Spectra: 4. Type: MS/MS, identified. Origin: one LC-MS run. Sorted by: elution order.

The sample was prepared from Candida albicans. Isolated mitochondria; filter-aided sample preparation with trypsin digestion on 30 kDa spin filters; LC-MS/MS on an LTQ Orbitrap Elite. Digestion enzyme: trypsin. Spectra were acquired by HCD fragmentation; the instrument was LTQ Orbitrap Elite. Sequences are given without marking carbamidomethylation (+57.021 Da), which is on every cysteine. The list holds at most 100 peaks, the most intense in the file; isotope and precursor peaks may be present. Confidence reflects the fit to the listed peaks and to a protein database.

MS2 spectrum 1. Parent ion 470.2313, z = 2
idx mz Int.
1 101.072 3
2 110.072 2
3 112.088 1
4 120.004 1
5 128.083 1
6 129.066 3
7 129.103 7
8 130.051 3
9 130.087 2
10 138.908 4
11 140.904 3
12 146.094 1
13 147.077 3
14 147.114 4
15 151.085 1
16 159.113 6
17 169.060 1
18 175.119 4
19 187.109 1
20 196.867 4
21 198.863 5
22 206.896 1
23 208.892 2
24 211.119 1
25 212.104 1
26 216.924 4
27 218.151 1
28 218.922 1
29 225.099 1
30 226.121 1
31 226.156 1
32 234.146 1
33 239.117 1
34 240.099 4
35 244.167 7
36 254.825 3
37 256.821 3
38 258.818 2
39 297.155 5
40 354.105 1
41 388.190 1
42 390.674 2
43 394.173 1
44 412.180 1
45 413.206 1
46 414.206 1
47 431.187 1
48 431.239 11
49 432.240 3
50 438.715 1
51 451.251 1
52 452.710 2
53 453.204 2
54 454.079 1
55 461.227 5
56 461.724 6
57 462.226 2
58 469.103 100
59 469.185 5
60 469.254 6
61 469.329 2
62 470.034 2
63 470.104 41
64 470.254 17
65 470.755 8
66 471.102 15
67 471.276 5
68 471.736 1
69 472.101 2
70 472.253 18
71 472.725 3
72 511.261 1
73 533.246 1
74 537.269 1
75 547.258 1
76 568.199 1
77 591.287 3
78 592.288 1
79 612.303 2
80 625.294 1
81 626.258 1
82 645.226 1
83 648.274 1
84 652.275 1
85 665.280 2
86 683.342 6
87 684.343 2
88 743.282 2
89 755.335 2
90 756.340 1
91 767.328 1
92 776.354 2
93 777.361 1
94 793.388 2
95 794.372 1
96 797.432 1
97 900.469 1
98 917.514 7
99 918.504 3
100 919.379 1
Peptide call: QQATVDKQ and a sodium ion in place of a proton (+21.982 Da), position not fixed by the fragments 0.90
Assignments:
683.342 → y6
461.724 → precursor-NH3^2
461.227 → precursor-H2O^2
240.099 → b2-NH3
101.072 → a1
130.051 → y1-NH3
129.066 → y1-H2O
147.077 → y1
612.303 → y5
776.354 → b7-NH3
684.343 → y6 iso1
793.388 → b7
462.226 → precursor-NH3^2 iso1
665.280 → b6
412.180 → y3
239.117 → b2-H2O
388.190 → b7-H2O^2
794.372 → y7-NH3
394.173 → y3-H2O
511.261 → b5-NH3
777.361 → b7-NH3 iso1
648.274 → b6-NH3

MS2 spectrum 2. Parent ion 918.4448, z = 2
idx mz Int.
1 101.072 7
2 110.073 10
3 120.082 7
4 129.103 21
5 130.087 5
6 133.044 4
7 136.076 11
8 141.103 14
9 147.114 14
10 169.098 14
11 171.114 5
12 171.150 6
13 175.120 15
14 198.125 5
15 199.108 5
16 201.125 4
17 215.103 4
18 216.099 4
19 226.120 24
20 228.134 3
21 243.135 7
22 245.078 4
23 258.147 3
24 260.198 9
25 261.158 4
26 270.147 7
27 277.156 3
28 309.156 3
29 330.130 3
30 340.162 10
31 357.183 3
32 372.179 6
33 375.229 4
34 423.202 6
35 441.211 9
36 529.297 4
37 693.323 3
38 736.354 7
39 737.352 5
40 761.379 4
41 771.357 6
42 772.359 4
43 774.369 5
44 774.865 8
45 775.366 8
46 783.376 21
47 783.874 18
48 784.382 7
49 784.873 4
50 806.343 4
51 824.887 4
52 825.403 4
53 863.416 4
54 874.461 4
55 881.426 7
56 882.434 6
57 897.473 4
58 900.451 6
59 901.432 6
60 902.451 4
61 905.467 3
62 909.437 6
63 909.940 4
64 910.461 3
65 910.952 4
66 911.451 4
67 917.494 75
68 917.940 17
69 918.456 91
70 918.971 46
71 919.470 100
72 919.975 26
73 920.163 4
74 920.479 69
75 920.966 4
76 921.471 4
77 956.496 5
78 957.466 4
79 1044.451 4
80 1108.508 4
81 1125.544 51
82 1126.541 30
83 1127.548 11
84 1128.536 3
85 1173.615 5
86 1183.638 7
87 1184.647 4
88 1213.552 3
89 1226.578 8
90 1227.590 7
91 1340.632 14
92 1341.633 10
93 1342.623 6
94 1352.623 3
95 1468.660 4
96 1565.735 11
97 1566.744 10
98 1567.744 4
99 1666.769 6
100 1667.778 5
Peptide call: APTPQNTPASVTNSYMR at M+1 0.99
Calculated mass: 1833.8679 Da; Intensity explained: 35%
Assignments:
1125.544 → y10
1126.541 → y10 iso1
783.376 → y14^2
783.874 → y14^2 iso1
917.940 → precursor^2
175.120 → y1
169.098 → b2
1340.632 → y12
141.103 → a2
1565.735 → y14
1127.548 → y10 iso2
136.076 → Y immonium
1341.633 → y12 iso1
340.162 → internal PQN
1566.744 → y14 iso1
441.211 → internal TPQN
774.865 → y14-NH3^2
775.366 → y14-NH3^2 iso1
1226.578 → y11
101.072 → Q immonium
270.147 → b3
784.382 → y14^2 iso2
1227.590 → y11 iso1
909.437 → precursor-NH3^2
771.357 → y6
1666.769 → y15
774.369 → y14-H2O^2
1667.778 → y15 iso1
1567.744 → y14 iso2
1108.508 → y10-NH3
957.466 → y8
1468.660 → y13
909.940 → precursor-NH3^2 iso1
772.359 → y6 iso1
824.887 → y15-H2O^2
693.323 → b7-NH3
258.147 → internal ASV

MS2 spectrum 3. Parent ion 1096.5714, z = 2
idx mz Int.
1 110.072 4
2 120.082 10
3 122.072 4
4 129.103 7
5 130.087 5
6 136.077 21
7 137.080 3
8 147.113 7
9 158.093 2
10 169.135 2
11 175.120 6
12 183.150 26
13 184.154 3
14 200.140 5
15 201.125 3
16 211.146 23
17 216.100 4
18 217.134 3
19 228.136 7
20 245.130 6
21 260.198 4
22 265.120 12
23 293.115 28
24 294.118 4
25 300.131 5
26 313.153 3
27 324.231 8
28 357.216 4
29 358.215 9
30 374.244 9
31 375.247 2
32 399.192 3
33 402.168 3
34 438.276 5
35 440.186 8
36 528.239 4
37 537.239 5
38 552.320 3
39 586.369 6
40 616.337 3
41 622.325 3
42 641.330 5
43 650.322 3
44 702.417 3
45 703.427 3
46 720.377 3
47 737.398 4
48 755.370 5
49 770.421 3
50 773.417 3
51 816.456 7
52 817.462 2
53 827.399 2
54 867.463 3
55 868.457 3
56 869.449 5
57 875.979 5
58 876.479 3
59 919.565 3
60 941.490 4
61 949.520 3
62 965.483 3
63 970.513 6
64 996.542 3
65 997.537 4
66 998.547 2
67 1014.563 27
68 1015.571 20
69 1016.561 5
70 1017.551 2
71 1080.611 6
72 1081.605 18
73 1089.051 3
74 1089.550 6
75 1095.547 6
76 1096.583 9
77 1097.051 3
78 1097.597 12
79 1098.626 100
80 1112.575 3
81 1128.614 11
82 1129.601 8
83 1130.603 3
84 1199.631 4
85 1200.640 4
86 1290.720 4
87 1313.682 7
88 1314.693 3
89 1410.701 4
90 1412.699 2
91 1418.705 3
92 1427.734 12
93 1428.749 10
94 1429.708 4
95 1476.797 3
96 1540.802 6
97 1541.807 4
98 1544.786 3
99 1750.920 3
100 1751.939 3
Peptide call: YEFPIINNANPTNTNINIK at M+2 0.99
Calculated mass: 2189.1117 Da; Intensity explained: 47%
Assignments:
293.115 → b2
1014.563 → y9
136.077 → Y immonium
1015.571 → y9 iso1
265.120 → a2
1427.734 → y13
1128.614 → y10
1428.749 → y13 iso1
120.082 → F immonium
358.215 → internal FPI
374.244 → y3
324.231 → internal PII
440.186 → b3
1313.682 → y12
816.456 → y7
129.103 → y1-H2O
147.113 → y1
1540.802 → y14
537.239 → b4
875.979 → y16^2
641.330 → internal PTNTNI
300.131 → internal NNA
130.087 → y1-NH3
438.276 → internal PIIN
357.216 → y3-NH3
1200.640 → y11 iso1
1199.631 → y11
1410.701 → y13-NH3
997.537 → y9-NH3
1541.807 → y14 iso1
260.198 → y2
294.118 → b2 iso1
528.239 → internal PTNTN
702.417 → y6
1750.920 → y16
137.080 → Y immonium iso1
876.479 → y16^2 iso1
949.520 → y17^2
313.153 → internal NPT
622.325 → a5
1314.693 → y12 iso1
996.542 → y9-H2O
650.322 → b5
552.320 → internal PIINN
867.463 → y16-NH3^2
817.462 → y7 iso1
375.247 → y3 iso1
998.547 → y9-NH3 iso1

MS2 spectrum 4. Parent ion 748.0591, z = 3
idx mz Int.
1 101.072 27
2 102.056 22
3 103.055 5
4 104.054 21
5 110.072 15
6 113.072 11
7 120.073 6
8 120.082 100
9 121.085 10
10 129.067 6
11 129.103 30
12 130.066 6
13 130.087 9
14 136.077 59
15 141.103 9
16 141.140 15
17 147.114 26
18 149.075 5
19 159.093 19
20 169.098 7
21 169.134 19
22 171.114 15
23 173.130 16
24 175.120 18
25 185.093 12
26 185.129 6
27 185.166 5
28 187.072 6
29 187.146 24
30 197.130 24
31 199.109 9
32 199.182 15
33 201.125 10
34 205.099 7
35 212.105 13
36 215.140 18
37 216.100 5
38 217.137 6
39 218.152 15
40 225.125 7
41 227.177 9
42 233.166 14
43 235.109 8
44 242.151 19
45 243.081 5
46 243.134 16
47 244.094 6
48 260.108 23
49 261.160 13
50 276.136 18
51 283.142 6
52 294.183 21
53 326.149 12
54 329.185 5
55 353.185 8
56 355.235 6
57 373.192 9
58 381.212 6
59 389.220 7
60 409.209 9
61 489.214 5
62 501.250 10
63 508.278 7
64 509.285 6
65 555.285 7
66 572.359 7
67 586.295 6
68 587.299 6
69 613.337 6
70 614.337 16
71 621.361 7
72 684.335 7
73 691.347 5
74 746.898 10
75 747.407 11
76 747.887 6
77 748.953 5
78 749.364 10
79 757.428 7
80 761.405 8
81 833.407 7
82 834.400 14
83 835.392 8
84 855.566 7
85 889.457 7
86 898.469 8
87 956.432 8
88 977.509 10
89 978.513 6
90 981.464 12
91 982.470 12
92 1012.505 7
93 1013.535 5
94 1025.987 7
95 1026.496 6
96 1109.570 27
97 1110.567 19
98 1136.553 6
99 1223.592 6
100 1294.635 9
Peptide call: MQIQLFQLEPNNYLVDFK at M+2 0.99
Calculated mass: 2239.1347 Da; Intensity explained: 44%
Assignments:
120.082 → F immonium
136.077 → Y immonium
129.103 → y1-H2O
101.072 → Q immonium
1109.570 → y9
147.114 → y1
260.108 → b2
102.056 → E immonium
294.183 → y2
104.054 → M immonium
1110.567 → y9 iso1
614.337 → b5
326.149 → internal PNN
121.085 → F immonium iso1
501.250 → b4
409.209 → y3
130.087 → y1-NH3
373.192 → b3
898.469 → y7
761.405 → b6
889.457 → b7
555.285 → y9^2
1012.505 → y8
621.361 → y5
508.278 → y4
389.220 → internal QLF
509.285 → y4 iso1
355.235 → internal IQL
489.214 → internal PNNY
243.081 → b2-NH3